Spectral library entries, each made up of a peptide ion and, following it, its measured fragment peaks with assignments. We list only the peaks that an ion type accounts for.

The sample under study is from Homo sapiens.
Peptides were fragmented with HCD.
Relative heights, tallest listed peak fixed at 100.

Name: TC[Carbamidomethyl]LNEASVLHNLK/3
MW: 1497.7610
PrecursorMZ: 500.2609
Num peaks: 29
102.056 25 imm(E)
110.072 59 imm(H)
129.103 76 y(1)-H2O
130.087 33 y(1)-NH3
133.043 22 imm(C(cam))
147.113 48 y(1)
216.098 22 internal-NE-CO
228.135 50 internal-LN
234.091 32 a(2)
244.093 49 internal-NE
246.128 55 internal-C[Carbamidomethyl]L-CO
251.151 19 internal-LH
252.110 24 internal-HN
262.086 87 b(2)
274.122 28 internal-C[Carbamidomethyl]L
315.131 23 internal-NEA
357.178 24 internal-LNE
365.194 35 internal-LHN
374.240 57 y(3)
489.212 19 b(4)
511.300 100 y(4)
562.808 24 y(10)^2+
618.255 22 b(5)
624.384 95 y(5)
723.452 36 y(6)
810.484 95 y(7)
881.521 64 y(8)
1010.563 26 y(9)
1124.606 20 y(10)
Estimated confidence: 99%

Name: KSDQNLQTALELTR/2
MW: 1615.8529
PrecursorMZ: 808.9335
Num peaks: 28
175.119 24 y(1)
276.168 14 y(2)
331.160 35 b(3)
389.250 34 y(3)
518.292 30 y(4)
556.232 23 b(5)-NH3
573.263 9 b(5)
631.376 28 y(5)
658.354 12 a(6)
669.316 16 b(6)-NH3
686.344 16 b(6)
702.415 39 y(6)
799.925 56 precursor-H2O^2+
800.421 88 precursor-NH3^2+
803.461 75 y(7)
814.396 11 b(7)
913.508 9 y(8)-H2O
914.491 13 y(8)-NH3
931.520 100 y(8)
986.490 9 b(9)
1044.609 53 y(9)
1099.569 10 b(10)
1158.652 48 y(10)
1228.613 10 b(11)
1269.682 12 y(11)-NH3
1286.701 46 y(11)
1401.732 41 y(12)
1488.760 58 y(13)
Estimated confidence: 99%